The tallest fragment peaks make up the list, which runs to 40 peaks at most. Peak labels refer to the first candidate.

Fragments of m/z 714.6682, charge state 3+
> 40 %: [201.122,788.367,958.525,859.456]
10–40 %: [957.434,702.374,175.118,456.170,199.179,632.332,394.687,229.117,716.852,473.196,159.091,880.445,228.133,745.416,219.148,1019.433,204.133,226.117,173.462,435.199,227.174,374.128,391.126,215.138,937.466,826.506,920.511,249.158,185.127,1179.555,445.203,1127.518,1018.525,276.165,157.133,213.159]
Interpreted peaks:
435.199  y4
788.367  y7 +PQQ
394.687  y7^2
1019.433  y9 +C[Carbamidomethyl]A
957.434  y18^2
229.117  b2 +DI
880.445  b9
937.466  b10 +G
201.122  a2
159.091  immonium W
Interpretation: DISGLTHGVGWC[Carbamidomethyl]APQQGAC[Carbamidomethyl]K
Confidence in the match: strong, 90%
Runners-up: -
PTMs: carbamidomethylation on C12 and carbamidomethylation on C19 | Formula: C90H140N28O29S2 | Calculated monoisotopic mass: 2140.9782 Da | Mass error: +2.1 ppm | Backbone bonds with an ion: 6 of 19 | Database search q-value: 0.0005 | Neutral mass: 2140.983 Da | Specificity: one end was not made by the enzyme | Stretches of unproven order: D1-I2, S3-V9, C12-A13, P14-Q16, G17-K20

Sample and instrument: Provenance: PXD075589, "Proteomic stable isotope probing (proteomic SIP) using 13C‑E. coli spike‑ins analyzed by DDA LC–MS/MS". Proteolytic enzyme: trypsin. Recorded with HCD fragmentation (instrument: Orbitrap Fusion).